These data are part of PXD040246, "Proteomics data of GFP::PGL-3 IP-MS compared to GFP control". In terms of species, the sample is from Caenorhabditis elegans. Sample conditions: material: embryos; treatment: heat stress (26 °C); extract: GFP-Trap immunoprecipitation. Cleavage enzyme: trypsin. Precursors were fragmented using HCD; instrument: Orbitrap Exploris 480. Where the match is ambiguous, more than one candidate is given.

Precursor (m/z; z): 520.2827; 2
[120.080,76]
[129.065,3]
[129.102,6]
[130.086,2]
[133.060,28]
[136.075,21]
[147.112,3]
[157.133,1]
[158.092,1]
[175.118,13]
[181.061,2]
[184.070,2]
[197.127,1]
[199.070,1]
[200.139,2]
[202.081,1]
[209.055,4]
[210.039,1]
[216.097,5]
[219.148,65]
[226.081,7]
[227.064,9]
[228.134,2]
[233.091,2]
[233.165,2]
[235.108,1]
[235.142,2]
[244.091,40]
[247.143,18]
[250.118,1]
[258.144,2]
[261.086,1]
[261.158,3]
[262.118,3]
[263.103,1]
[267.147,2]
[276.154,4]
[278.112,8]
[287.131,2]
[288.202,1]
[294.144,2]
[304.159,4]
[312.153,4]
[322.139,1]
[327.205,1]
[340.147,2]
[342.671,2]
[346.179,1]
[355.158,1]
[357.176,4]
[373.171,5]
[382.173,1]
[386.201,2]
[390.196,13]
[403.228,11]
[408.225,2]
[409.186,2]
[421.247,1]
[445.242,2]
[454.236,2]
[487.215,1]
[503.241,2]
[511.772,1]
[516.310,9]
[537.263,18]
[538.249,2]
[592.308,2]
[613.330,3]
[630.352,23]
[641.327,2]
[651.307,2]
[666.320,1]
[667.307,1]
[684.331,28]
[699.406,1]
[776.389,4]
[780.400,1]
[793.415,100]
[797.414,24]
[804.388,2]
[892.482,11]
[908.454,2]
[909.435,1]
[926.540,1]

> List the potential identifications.
FVYNIVER (very high)

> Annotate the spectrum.
ion	m/z
y1	175.118
y2	304.159
y3	403.228
y4	516.310
y5	630.352
y6	793.415
y7	892.482
b2	247.143
y1-NH3	158.092
y2-NH3	287.131
y3-NH3	386.201
y5-NH3	613.330
y6-NH3	776.389
a2	219.148
internal NI-CO	200.139
internal NI	228.134
internal YN-CO	250.118
internal YN	278.112
imm(F)	120.080
imm(Y)	136.075

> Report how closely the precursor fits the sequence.
Computed m/z 520.2822, giving +1.0 ppm error.